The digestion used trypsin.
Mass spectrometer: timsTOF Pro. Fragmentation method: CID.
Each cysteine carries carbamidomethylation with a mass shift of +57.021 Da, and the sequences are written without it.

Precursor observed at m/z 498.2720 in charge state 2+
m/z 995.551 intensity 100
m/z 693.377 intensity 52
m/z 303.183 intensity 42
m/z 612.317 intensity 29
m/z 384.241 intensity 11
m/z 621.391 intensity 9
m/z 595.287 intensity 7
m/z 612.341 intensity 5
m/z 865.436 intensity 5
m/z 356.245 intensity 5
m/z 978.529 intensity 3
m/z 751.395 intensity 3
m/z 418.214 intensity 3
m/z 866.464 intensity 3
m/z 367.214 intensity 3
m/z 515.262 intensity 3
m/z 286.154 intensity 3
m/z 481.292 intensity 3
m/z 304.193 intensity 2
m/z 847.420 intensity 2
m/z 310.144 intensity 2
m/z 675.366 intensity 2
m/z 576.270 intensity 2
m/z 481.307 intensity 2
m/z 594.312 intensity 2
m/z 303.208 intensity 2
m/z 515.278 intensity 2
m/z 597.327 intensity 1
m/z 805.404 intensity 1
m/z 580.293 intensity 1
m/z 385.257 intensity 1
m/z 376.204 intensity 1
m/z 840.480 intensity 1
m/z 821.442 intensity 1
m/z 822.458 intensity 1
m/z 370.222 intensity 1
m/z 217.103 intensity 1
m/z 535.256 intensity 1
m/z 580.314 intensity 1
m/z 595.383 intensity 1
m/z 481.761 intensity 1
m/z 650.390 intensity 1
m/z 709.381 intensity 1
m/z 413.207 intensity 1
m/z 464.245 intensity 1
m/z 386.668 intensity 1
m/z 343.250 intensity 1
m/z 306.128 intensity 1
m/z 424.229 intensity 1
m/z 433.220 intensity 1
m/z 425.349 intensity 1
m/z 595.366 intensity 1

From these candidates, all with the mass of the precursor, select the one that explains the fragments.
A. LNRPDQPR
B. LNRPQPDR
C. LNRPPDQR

LNRPPDQR, choice C. In terms of matched b and y ions, the counts are 5 for A, 5 for B and 7 for C.

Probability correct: 0.99
Fragment assignments:
ion	m/z
y2-NH3	286.15
y2	303.18
internal-PPD	310.14
a3	356.25
b3-NH3	367.21
y6-NH3²⁺	376.20
b3	384.24
y3	418.21
y7-NH3²⁺	433.22
b4	481.29
y4	515.26
y5-H2O	594.31
y5-NH3	595.29
y5	612.32
b6-H2O	675.37
b6	693.38
y6-NH3	751.40
b7	821.44
y7-NH3	865.44
p	995.55